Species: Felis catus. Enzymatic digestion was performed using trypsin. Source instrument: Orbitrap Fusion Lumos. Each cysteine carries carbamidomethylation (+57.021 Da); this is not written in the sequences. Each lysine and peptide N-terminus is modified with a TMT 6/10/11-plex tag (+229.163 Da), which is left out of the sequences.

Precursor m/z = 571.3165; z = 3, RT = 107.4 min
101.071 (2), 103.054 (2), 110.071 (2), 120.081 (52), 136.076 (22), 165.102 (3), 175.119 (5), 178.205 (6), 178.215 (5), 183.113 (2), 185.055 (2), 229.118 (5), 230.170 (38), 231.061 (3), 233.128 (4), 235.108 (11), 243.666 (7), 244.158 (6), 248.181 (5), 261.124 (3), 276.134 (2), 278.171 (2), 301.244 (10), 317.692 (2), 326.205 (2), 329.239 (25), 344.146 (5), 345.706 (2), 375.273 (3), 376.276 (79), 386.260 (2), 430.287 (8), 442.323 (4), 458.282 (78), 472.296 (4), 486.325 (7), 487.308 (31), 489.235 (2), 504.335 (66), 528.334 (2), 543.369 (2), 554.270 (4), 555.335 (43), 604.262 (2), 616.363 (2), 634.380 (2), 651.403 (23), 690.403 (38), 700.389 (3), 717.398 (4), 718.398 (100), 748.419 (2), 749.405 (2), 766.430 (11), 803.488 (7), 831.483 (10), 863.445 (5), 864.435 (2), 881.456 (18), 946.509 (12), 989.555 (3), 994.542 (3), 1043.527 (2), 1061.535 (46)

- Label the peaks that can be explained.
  {"immonium Q": 101.071, "immonium F": 120.081, "immonium Y": 136.076, "internal LD": 229.118, "intact tag": 230.170, "internal DD": 231.061, "internal PY-CO": 233.128, "y2-NH3++": 244.158, "internal PY": 261.124, "internal FQ": 276.134, "a1": 301.244, "y3-NH3++": 317.692, "y3++": 326.205, "b1": 329.239, "internal LDD": 344.146, "y1": 376.276, "a2": 430.287, "b2": 458.282, "y2-H2O": 486.325, "y2-NH3": 487.308, "internal PYLD": 489.235, "y2": 504.335, "b3": 555.335, "internal PYLDD": 604.262, "y3-NH3": 634.380, "y3": 651.403, "a4": 690.403, "b4-H2O": 700.389, "b4": 718.398, "y4-H2O": 748.419, "y4-NH3": 749.405, "y4": 766.430, "a5": 803.488, "b5": 831.483, "y5-H2O": 863.445, "y5-NH3": 864.435, "y5": 881.456, "b6": 946.509, "y6": 994.542, "b7-H2O": 1043.527, "b7": 1061.535}

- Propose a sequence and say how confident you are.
  * VQ(deam)PYLDDFQK: 99%